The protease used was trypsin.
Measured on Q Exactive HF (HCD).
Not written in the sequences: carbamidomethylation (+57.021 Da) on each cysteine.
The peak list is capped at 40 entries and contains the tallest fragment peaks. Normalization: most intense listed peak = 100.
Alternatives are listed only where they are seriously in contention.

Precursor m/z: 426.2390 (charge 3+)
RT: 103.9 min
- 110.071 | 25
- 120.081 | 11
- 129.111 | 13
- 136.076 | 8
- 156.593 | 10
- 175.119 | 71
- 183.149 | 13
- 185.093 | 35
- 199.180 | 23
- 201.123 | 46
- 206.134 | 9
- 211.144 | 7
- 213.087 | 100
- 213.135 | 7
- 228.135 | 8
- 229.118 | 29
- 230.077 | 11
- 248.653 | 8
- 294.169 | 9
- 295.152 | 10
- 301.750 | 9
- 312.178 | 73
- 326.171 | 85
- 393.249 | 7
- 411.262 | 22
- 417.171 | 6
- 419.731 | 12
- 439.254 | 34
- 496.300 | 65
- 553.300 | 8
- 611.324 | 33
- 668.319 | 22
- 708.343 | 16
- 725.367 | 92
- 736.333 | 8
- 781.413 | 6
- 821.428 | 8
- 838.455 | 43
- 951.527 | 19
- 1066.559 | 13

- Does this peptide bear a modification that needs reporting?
  Modifications to report: none.

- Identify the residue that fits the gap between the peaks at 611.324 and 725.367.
  The spacing comes out at 114.043. That corresponds to asparagine (N), residue mass 114.043.

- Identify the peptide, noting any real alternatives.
  LPDLINDALHR (prob. 0.99)

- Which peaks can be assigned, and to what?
  int(PD) at 213.087, y6 at 725.367, b3 at 326.171, y2 at 312.178, y1 at 175.119, y4 at 496.300, int(DL-CO) at 201.123, y7 at 838.455, int(PD-CO) at 185.093, b4 at 439.254, y5 at 611.324, int(DL) at 229.118, Imm-H at 110.071, a4 at 411.262, y8 at 951.527, y6-NH3 at 708.343, y9 at 1066.559, a2 at 183.149, y7^2+ at 419.731, int(ND) at 230.077, y2-NH3 at 295.152, y2^2+ at 156.593, y2-H2O at 294.169, y7-NH3 at 821.428, y4^2+ at 248.653, int(IN) at 228.135, int(PDLIN) at 553.300, b2 at 211.144, y3^2+ at 213.135, b7 at 781.413

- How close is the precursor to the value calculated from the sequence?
  The error is +1.3 ppm, given a calculated m/z of 426.2385.

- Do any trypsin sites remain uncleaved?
  No missed sites.